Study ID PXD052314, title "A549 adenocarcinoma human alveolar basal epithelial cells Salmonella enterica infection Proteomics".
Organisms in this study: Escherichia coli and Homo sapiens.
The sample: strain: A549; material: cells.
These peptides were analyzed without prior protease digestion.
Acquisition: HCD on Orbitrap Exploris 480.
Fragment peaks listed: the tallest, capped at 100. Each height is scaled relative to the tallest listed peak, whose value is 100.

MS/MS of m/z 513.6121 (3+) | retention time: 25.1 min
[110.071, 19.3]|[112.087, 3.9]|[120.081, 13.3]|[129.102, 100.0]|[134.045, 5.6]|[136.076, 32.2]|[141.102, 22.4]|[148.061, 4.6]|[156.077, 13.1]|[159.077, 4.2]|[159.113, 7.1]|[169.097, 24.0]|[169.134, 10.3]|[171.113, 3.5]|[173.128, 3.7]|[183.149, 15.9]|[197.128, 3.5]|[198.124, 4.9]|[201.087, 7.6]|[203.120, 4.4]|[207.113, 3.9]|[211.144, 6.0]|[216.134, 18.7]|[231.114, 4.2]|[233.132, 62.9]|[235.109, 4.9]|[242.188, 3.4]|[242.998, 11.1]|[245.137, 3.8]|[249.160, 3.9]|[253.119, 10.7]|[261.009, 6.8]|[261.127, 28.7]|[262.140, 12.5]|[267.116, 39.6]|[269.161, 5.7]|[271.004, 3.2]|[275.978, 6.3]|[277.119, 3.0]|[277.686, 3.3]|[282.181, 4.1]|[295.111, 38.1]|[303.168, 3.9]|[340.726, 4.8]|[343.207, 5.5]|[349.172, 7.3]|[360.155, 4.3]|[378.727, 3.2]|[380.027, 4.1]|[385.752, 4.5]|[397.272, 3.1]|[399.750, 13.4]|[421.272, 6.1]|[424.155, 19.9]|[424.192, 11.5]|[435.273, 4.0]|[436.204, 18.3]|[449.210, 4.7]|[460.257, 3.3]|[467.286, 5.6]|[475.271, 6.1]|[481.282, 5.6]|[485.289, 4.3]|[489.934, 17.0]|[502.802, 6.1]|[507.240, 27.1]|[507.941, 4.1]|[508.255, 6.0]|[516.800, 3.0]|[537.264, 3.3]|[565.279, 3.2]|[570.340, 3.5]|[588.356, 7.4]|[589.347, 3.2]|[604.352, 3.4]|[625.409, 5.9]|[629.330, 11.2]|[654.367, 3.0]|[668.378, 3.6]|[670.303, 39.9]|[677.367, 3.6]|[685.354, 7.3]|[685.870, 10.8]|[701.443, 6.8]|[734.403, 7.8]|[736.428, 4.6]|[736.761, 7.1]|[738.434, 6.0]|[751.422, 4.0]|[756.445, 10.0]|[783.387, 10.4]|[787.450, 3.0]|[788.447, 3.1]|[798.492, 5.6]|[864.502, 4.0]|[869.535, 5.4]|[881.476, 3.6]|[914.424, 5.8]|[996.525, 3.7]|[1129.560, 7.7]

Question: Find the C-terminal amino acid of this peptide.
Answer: D, that is, aspartate.

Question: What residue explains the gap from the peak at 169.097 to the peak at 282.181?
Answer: The gap comes to 113.084. The residue that fits is leucine or isoleucine (L/I), residue mass 113.084.

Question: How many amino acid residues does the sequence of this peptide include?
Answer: The peptide is 14 residues long.

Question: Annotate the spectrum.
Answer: y1 +D = 134.045; y2 +K = 262.140; y3 +S = 349.172; y4 +S = 436.204; y5 +A = 507.240; y6 +Y = 670.303; y7 +I = 783.387; y8 +M = 914.424; y10 +SK = 1129.560; y10^2 = 565.279; y11^2 +K = 629.330; y12^2 +L = 685.870; y13^2 +P = 734.403; y13^3 = 489.934; b2 +AP = 169.097; b3 +L = 282.181; b5^2 +KS = 249.160; b6 +K = 625.409; b7 +M = 756.445; b7^2 = 378.727; b8 +I = 869.535; b8^2 = 435.273; b9^2 +Y = 516.800; y8-17^2 = 449.210; y12-17^2 = 677.367; b4-17^2 = 197.128; b7-18 = 738.434; a2 = 141.102; parent-17^3 = 507.941; internal SSK = 303.168; internal SKMI = 460.257; internal KSKM = 475.271; Y immonium = 136.076

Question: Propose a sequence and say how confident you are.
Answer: APLKSKMIYASSKD (99%)